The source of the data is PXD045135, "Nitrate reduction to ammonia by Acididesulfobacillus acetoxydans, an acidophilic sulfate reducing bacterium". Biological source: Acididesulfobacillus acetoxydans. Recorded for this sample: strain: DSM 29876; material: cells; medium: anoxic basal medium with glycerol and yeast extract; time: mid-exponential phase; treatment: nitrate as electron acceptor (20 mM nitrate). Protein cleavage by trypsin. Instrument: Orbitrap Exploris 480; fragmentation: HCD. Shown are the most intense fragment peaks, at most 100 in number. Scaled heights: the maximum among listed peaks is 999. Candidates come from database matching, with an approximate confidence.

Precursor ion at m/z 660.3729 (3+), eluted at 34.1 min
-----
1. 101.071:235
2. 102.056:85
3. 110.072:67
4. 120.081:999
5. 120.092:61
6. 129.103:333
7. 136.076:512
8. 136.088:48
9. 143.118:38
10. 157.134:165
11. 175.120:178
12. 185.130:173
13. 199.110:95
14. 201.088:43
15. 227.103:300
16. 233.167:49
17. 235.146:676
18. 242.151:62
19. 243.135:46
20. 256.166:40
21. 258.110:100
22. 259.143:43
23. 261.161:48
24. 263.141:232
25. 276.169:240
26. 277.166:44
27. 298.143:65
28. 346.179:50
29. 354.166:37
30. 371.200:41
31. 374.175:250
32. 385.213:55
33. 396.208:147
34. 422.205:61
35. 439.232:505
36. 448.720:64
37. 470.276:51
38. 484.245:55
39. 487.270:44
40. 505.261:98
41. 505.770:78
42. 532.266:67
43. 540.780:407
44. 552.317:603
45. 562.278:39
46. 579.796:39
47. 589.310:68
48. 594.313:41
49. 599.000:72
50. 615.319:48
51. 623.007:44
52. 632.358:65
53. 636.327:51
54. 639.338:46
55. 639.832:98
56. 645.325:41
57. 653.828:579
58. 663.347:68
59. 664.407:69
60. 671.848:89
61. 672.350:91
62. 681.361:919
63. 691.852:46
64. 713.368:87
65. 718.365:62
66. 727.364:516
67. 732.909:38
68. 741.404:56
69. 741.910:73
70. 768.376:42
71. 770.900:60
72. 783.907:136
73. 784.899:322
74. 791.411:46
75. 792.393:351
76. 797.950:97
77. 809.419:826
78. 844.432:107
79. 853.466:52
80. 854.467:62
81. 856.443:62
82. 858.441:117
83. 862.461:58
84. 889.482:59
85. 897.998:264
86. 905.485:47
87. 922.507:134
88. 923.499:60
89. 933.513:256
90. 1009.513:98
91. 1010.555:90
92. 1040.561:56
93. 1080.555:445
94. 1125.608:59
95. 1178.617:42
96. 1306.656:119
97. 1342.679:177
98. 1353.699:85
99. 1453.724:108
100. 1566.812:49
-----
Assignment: IAAELKEVDAFQELFKK
Match probability: 99%
Formula: C92H147N21O27 | Calculated monoisotopic mass: 1978.0775 Da | Share of listed intensity explained: 25% | From protein: Uncharacterized protein (DEACI_0770, A0A8S0XBU8) | Residues: 41-57 | Protein's organism: Acididesulfobacillus acetoxydans | Observed mass: 1978.097 Da | Order not fixed by the main ion series: E7-V8, E13-K17
Assigned peaks:
- 101.071: imm Q
- 102.056: imm E
- 120.081: imm F
- 129.103: y1-H2O
- 157.134: a2
- 185.130: b2
- 256.166: b3
- 385.213: b4
- 470.276: y7++
- 594.313: b11++
- 599.000: y15+++
- 664.407: y5
- 741.404: y12++
- 741.910: y12++ 13C
- 770.900: b14-NH3++
- 797.950: y13++
- 844.432: b15-NH3++
- 853.466: y14-H2O++
- 862.461: y14++
- 889.482: y15-NH3++
- 897.998: y15++
- 922.507: y7-NH3
- 933.513: y16++
- 1010.555: y8
- 1040.561: b10
- 1125.608: y9
- 1353.699: y11
Further peaks fit a co-eluting peptide: YVPEKFHEQLAPEFLQELYTR (4+, m/z 660.09): y1 175.120, b2 263.141, y2 276.169, y3 439.232, y4 552.317, y5 681.361, y6 809.419, b11 1342.679